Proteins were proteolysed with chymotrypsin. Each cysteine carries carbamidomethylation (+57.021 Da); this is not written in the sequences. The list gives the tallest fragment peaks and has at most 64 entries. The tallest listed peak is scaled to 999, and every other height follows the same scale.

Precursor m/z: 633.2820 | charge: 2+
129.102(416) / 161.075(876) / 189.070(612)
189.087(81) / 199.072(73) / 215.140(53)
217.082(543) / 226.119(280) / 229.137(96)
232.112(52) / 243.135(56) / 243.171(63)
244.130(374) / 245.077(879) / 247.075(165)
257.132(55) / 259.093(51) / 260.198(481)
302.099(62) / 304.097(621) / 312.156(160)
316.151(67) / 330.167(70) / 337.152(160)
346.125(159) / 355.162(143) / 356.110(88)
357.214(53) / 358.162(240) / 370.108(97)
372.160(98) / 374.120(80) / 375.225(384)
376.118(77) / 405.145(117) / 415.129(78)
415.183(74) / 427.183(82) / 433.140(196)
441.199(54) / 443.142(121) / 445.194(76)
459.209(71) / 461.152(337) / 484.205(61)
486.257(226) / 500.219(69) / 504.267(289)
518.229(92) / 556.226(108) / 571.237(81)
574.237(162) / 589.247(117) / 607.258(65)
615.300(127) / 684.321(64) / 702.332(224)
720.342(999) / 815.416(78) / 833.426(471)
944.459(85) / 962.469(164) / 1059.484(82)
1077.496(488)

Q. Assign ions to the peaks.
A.
260.20	y2 +KL
375.23	y3 +D
504.27	y4 +E
720.34	y6 +SE
833.43	y7 +L
962.47	y8 +E
1077.50	y9 +D
189.07	b2 +GM
304.10	b3 +D
433.14	b4 +E
243.17	y2-NH3
357.21	y3-H2O
486.26	y4-H2O
615.30	y5-H2O
702.33	y6-H2O
815.42	y7-H2O
944.46	y8-H2O
1059.48	y9-H2O
415.13	b4-H2O
161.08	a2
405.15	a4
189.09	int SE-CO
199.07	int SE-H2O
215.14	int EL-CO
217.08	int SE
243.14	int EL
244.13	int DK
245.08	int DE
247.08	int MD
259.09	int EE
312.16	int ELS-H2O
330.17	int ELS
346.13	int SEE
356.11	int EED-H2O
358.16	int DEL
374.12	int EED
376.12	int MDE
445.19	int DELS
459.21	int ELSE
461.15	int SEED

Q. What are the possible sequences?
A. GMDELSEEDKL (99%)

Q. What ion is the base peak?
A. The signal at m/z 720.342 corresponds to y6, namely the last 6 residues (SEEDKL), charge 1+.